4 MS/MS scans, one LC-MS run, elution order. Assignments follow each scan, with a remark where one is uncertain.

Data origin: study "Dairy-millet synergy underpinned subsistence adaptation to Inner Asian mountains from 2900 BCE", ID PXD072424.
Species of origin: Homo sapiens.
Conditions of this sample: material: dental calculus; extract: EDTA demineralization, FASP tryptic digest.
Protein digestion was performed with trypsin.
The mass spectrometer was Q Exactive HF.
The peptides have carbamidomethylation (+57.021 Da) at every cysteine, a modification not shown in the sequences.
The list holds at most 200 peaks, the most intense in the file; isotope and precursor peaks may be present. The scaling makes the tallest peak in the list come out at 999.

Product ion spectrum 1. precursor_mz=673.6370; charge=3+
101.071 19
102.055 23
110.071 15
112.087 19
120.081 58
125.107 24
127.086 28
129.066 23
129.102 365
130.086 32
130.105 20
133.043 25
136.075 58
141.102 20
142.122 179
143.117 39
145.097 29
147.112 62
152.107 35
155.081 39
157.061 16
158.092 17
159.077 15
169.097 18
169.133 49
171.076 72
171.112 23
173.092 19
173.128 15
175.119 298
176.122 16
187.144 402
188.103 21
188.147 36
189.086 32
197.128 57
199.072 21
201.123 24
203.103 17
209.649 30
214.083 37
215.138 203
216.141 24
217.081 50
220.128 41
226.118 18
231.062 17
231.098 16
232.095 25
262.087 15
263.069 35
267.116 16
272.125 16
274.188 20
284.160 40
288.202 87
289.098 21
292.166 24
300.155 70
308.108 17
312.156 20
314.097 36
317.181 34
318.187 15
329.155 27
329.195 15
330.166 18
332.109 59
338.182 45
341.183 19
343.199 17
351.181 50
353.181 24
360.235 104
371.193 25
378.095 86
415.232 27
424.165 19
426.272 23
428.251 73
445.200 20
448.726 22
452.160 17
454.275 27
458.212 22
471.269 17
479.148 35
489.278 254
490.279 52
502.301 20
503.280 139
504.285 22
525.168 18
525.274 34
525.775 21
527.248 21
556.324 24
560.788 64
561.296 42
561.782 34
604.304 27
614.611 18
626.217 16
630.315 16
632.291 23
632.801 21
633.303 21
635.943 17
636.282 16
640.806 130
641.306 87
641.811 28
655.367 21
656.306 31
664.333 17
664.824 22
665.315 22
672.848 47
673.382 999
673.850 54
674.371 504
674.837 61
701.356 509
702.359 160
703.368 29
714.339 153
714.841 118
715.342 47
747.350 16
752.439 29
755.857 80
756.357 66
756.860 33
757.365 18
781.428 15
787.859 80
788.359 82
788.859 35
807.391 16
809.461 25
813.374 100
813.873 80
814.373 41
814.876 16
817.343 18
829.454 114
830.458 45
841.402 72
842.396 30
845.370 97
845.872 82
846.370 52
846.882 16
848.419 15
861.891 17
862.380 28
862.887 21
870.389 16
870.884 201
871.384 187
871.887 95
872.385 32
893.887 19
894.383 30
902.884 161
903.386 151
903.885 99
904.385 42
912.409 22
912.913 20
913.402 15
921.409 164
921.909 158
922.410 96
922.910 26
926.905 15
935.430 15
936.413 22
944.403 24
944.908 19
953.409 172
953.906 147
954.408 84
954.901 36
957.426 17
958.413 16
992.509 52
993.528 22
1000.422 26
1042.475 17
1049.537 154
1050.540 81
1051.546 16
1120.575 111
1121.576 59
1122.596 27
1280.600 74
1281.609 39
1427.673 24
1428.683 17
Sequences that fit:
  ITDN(deam)M(ox)FCAGYKPDEGKR [0.99]
Elemental formula: C85H131N23O30S2
Error: +0.9 ppm
Taxon: Homo sapiens
Measured neutral mass: 2017.889 Da
What each peak is:
701.356  y(6)
187.144  a(2)
175.119  y(1)
489.278  y(4)
215.138  b(2)
870.884  y(15)-CH4SO++
871.384  y(15)-CH4SO++ M+1
953.409  y(16)++
921.409  y(16)-CH4SO++
902.884  y(15)++
702.359  y(6) M+1
921.909  y(16)-CH4SO++ M+1
1049.537  y(9)
714.339  y(12)++
903.386  y(15)++ M+1
953.906  y(16)++ M+1
640.806  y(11)++
714.841  y(12)++ M+1
829.454  y(7)
1120.575  y(10)
360.235  y(3)
813.374  y(14)-CH4SO++
903.885  y(15)++ M+2
845.370  y(14)++
922.410  y(16)-CH4SO++ M+2
871.887  y(15)-CH4SO++ M+2
641.306  y(11)++ M+1
378.095  internal DN(deam)M(ox)
954.408  y(16)++ M+2
788.359  y(13)++ M+1
845.872  y(14)++ M+1
1050.540  y(9) M+1
755.857  y(13)-CH4SO++
813.873  y(14)-CH4SO++ M+1
787.859  y(13)++
1280.600  y(11)
756.357  y(13)-CH4SO++ M+1
560.788  y(10)++
1121.576  y(10) M+1
332.109  internal TDN(deam)
136.075  imm Y
120.081  imm F
197.128  b(2)-H2O
490.279  y(4) M+1
992.509  y(8)
846.370  y(14)++ M+2
351.181  y(6)++
217.081  internal TD
715.342  y(12)++ M+2
830.458  y(7) M+1
904.385  y(15)++ M+3
814.373  y(14)-CH4SO++ M+2
1281.609  y(11) M+1
314.097  internal TDN(deam)-H2O
188.147  a(2) M+1
954.901  y(16)++ M+3
788.859  y(13)++ M+2
263.069  internal N(deam)M(ox)
525.274  y(9)++
756.860  y(13)-CH4SO++ M+2
189.086  internal TD-CO
872.385  y(15)-CH4SO++ M+3
894.383  y(15)-H2O++ M+1
703.368  y(6) M+2
641.811  y(11)++ M+2
604.304  y(5)
415.232  y(7)++
922.910  y(16)-CH4SO++ M+3
133.043  imm C(cam)
944.403  y(16)-H2O++
216.141  b(2) M+1
1427.673  y(12)
292.166  internal YK
632.291  y(11)-NH3++
129.066  internal AG
102.055  imm E
199.072  internal TD-H2O
527.248  internal PDEGK
289.098  internal CAG
525.775  y(9)++ M+1
312.156  b(3)-H2O
112.087  imm R-NH3
101.071  internal AG-CO
893.887  y(15)-H2O++
944.908  y(16)-H2O++ M+1
341.183  internal KPD
525.168  internal DN(deam)M(ox)F
330.166  b(3)
757.365  y(13)-CH4SO++ M+3
231.062  internal DN(deam)
452.160  internal CAGY
635.943  y(16)+++
1428.683  y(12) M+1
471.269  y(4)-H2O
158.092  y(1)-NH3
308.108  internal FC
176.122  y(1) M+1
1051.546  y(9) M+2
814.876  y(14)-CH4SO++ M+3
636.282  y(16)+++ M+1

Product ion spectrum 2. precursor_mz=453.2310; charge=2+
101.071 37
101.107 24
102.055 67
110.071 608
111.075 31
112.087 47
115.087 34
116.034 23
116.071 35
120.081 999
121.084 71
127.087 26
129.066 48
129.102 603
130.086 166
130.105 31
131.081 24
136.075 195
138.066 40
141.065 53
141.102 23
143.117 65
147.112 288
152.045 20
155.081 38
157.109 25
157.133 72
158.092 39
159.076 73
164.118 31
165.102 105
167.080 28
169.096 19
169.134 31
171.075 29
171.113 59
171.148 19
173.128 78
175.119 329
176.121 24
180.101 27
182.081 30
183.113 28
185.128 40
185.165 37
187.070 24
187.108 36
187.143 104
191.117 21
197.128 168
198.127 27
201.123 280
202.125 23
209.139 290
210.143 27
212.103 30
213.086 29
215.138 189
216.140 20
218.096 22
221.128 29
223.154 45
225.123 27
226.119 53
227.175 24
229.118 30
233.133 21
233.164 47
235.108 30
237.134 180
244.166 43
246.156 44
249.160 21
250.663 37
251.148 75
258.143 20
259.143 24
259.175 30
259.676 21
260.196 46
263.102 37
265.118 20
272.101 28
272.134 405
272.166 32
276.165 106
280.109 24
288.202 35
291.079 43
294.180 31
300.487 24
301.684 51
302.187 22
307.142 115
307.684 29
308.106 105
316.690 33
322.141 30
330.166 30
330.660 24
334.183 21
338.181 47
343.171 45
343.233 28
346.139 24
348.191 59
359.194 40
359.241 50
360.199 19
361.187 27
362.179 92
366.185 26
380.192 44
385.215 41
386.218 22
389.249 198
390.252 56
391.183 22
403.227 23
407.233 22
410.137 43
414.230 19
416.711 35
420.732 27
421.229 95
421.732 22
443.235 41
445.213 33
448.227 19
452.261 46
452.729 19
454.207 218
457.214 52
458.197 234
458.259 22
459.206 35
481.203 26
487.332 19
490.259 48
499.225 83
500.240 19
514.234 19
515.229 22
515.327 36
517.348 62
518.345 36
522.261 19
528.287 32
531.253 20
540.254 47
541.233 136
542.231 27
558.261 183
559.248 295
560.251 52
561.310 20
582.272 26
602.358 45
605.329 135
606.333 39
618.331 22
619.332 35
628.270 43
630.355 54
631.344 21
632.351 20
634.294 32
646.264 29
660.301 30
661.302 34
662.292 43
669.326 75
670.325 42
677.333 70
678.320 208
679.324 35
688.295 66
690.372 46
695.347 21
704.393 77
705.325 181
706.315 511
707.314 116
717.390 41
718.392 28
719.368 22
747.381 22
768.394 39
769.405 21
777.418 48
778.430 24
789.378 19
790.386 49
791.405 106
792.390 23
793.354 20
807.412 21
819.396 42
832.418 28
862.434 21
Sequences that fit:
  HVFN(deam)M(ox)LK [0.65]
Measured neutral mass: 904.447 Da
What each peak is:
120.081  imm F
110.071  imm H
129.102  y(1)-H2O
209.139  a(2)
147.112  y(1)
237.134  b(2)
130.086  y(1)-NH3
605.329  y(5)-CH4SO
421.229  p-CH4SO++
499.225  b(4)
704.393  y(6)-CH4SO
669.326  y(5)
121.084  imm F M+1
260.196  y(2)
410.137  internal FN(deam)M(ox)
670.325  y(5) M+1
768.394  y(6)
606.333  y(5)-CH4SO M+1
130.105  y(1)-H2O M+1
111.075  imm H M+1
646.264  b(5)
343.233  y(3)-CH4SO
210.143  a(2) M+1
101.107  imm K
421.732  p-CH4SO++ M+1
407.233  y(3)
458.259  y(4)-CH4SO
695.347  b(6)-CH4SO
522.261  y(4)

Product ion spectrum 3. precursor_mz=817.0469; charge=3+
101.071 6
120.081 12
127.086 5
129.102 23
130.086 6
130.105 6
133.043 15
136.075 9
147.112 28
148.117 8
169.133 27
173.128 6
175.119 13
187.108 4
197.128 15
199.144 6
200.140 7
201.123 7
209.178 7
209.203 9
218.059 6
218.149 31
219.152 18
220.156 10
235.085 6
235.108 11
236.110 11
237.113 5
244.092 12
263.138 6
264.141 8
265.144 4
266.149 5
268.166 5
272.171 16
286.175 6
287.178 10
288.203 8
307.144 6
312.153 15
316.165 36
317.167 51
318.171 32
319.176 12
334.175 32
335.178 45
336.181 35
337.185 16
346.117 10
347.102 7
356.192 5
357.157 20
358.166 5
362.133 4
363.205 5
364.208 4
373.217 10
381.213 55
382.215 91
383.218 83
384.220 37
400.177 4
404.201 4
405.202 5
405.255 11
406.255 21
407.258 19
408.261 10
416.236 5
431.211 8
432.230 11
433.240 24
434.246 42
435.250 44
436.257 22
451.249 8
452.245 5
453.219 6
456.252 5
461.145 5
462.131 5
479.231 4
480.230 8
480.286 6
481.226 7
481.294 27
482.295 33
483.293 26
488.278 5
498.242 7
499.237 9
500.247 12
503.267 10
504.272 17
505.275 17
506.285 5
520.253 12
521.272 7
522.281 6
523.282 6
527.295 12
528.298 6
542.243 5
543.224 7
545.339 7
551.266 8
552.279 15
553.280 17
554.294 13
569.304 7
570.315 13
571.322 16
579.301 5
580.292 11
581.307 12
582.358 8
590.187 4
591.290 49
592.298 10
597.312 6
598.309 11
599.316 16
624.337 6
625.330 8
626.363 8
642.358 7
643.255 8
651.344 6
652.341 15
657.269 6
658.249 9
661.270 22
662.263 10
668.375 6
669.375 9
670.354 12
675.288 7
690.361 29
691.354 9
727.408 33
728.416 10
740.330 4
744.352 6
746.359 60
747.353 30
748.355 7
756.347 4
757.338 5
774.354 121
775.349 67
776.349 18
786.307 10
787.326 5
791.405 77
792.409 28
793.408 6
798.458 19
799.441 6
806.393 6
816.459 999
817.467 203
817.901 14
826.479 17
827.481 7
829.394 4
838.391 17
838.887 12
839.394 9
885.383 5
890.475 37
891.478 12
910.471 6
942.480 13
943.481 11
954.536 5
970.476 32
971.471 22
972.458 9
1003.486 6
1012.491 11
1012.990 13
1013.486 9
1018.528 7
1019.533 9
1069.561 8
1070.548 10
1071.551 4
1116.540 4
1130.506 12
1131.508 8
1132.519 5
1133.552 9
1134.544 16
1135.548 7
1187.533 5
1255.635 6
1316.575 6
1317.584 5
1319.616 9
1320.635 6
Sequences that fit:
  RQECSIPVCGQDQ(deam)VTVAM(ox)TPR [0.50]
  RQECSIPVCGQ(deam)DQVTVAM(ox)TPR [0.40]
The peaks do not settle the modification site.
Taxon: Homo sapiens
Measured neutral mass: 2448.119 Da
What each peak is (best match):
774.354  b(6)
791.405  y(7)
746.359  a(6)
591.290  y(5)
890.475  y(8)
727.408  y(7)-CH4SO
970.476  b(8)
690.361  y(6)
792.409  y(7) M+1
971.471  b(8) M+1
661.270  b(5)
357.157  internal PVC
838.391  y(15)++
826.479  y(8)-CH4SO
1134.544  y(10)
272.171  y(2)
133.043  imm C(cam)
175.119  y(1)
942.480  a(8)
838.887  y(15)++ M+1
891.478  y(8) M+1
520.253  y(4)
1130.506  b(9)
527.295  y(5)-CH4SO
943.481  a(8) M+1
1070.548  y(10)-CH4SO
592.298  y(5) M+1
373.217  y(3)
728.416  y(7)-CH4SO M+1
346.117  internal CGQ
1319.616  y(12)
839.394  y(15)++ M+2
626.363  y(6)-CH4SO
1131.508  b(9) M+1
643.255  b(5)-H2O
1135.548  y(10) M+1
827.481  y(8)-CH4SO M+1
806.393  y(15)-CH4SO++
793.408  y(7) M+2
101.071  imm Q
528.298  y(5)-CH4SO M+1
657.269  internal PVCGQD
456.252  y(4)-CH4SO
1187.533  b(10)
1132.519  b(9) M+2
461.145  internal CGQD
356.192  y(3)-NH3
740.330  y(13)++
756.347  b(6)-H2O
1116.540  y(10)-H2O
1071.551  y(10)-CH4SO M+1

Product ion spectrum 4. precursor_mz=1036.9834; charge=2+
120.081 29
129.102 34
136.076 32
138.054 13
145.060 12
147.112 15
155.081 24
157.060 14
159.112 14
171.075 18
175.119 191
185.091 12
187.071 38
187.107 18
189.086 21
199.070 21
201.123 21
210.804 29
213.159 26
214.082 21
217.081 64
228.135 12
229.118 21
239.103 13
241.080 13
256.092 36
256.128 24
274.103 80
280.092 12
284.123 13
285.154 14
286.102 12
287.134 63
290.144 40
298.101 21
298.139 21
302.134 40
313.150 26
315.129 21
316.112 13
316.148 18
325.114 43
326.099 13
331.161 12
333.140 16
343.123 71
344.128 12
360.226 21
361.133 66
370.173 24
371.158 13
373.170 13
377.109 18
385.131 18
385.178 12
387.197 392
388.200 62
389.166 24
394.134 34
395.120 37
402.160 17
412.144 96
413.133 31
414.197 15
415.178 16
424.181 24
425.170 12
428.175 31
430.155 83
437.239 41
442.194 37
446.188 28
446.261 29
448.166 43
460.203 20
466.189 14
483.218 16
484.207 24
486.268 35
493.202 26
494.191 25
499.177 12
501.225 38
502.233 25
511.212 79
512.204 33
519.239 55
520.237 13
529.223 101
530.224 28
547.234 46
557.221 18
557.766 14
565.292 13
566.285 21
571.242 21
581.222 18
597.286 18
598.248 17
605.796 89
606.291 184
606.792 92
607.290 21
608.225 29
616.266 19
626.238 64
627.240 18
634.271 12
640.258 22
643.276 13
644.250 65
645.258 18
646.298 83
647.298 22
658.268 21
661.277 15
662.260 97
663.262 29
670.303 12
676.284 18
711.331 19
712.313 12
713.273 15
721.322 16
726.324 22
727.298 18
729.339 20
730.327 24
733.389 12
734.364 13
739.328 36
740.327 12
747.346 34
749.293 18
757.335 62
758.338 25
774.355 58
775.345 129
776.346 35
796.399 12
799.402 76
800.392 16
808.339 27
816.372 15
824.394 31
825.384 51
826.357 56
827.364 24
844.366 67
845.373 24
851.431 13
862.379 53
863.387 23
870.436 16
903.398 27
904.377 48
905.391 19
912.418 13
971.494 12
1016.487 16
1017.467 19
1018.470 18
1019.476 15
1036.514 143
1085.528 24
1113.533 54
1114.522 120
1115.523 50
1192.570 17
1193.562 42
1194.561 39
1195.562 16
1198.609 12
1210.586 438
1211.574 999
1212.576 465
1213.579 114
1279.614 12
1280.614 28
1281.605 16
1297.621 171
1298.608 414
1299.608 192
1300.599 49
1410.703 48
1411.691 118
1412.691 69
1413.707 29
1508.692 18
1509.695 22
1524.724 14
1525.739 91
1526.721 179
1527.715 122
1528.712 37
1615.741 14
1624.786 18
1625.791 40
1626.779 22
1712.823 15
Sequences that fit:
  SEGSSVN(deam)LSPPLEQCVPDR at M+1 [0.65]
  SEGSSVN(deam)LSPPLEQ(deam)CVPDR [0.25]
Deamidation and a 13C precursor both add about 1 Da.
Taxon: Homo sapiens
Measured neutral mass: 2071.952 Da (M+1 peak)
What each peak is (best match):
1210.586  y(10)
1298.608  b(13)
387.197  y(3)
1299.608  b(13) M+1
175.119  y(1)
1297.621  y(11)
775.345  b(8)
529.223  b(6)-H2O
662.260  b(7)
1525.739  y(13)
605.796  y(10)++
430.155  b(5)-H2O
646.298  y(5)
274.103  b(3)
343.123  b(4)-H2O
844.366  b(9)-H2O
361.133  b(4)
644.250  b(7)-H2O
217.081  b(2)
388.200  y(3) M+1
757.335  b(8)-H2O
774.355  y(6)
519.239  a(6)
1113.533  y(9)
862.379  b(9)
1410.703  y(12)
547.234  b(6)
448.166  b(5)
1193.562  y(10)-NH3
437.239  internal PPLE
1625.791  y(14) M+1
290.144  y(2)
302.134  internal SVN(deam)
1194.561  y(10)-NH3 M+1
187.071  internal EG
256.092  b(3)-H2O
776.346  b(8) M+1
486.268  y(4)
747.346  a(8)
663.262  b(7) M+1
1280.614  y(11)-H2O M+1
530.224  b(6)-H2O M+1
903.398  y(7)
758.338  b(8)-H2O M+1
370.173  y(3)-NH3
389.166  internal SSVN(deam)
845.373  b(9)-H2O M+1
863.387  b(9) M+1
1509.695  y(13)-NH3 M+1
647.298  y(5) M+1
199.070  b(2)-H2O
229.118  internal N(deam)L
189.086  a(2)
298.139  internal N(deam)LS-H2O
201.123  internal LS
1624.786  y(14)
187.107  internal SV
645.258  b(7)-H2O M+1
316.148  internal N(deam)LS
1508.692  y(13)-NH3
597.286  y(10)-NH3++
1192.570  y(10)-H2O
333.140  a(4)
1195.562  y(10)-NH3 M+2
1016.487  y(8)
159.112  internal SV-CO
284.123  internal SVN(deam)-H2O
185.091  internal SP
1279.614  y(11)-H2O
145.060  internal GS
344.128  b(4)-H2O M+1
331.161  internal GSSV